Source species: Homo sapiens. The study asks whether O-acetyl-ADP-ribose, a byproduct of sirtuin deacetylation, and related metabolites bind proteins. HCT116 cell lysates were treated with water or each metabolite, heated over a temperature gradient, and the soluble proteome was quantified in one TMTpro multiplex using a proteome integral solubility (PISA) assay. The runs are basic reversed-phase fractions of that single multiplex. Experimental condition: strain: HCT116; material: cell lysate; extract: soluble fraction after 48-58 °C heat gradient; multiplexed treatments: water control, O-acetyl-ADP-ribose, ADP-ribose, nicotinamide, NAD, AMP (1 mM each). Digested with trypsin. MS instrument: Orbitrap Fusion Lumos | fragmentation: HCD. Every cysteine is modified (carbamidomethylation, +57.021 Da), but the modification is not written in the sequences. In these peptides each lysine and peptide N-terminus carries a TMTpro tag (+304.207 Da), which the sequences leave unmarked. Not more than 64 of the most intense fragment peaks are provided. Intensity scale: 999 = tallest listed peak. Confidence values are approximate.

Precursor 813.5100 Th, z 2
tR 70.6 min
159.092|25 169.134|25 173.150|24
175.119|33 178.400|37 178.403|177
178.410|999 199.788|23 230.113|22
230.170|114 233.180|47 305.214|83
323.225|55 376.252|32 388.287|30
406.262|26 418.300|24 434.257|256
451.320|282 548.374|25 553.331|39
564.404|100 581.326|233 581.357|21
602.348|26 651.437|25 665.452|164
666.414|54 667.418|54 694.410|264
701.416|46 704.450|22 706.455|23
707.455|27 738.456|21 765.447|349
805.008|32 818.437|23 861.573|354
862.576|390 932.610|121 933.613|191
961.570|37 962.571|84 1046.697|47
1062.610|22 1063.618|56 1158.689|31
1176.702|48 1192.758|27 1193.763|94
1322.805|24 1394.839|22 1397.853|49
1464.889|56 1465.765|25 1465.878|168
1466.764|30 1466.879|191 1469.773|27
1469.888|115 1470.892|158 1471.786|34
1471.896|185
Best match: EFIAPVTLK
Est. probability: 99%
Modifications: only the fixed ones
Elemental formula: C65[13C]14H130N12[15N]4O19
Mass error: +0.3 ppm
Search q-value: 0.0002
Source protein: Procollagen-lysine,2-oxoglutarate 5-dioxygenase 2 (PLOD2, O00469)
Position in protein: 628-636
Precursor neutral mass: 1625.005 Da
Order not shown by the fragments: P5-V6
Fragment assignments: whole tag at 305.21 | a1 at 406.26 | b1 at 434.26 | y1 at 451.32 | a2 at 553.33 | y2 at 564.40 | b2 at 581.33 | y3 at 665.45 | a3 at 666.41 | b3 at 694.41 | b4 at 765.45 | y5 at 861.57 | y5 iso1 at 862.58 | y6 at 932.61 | b6 at 961.57 | b7 at 1062.61 | y8 at 1192.76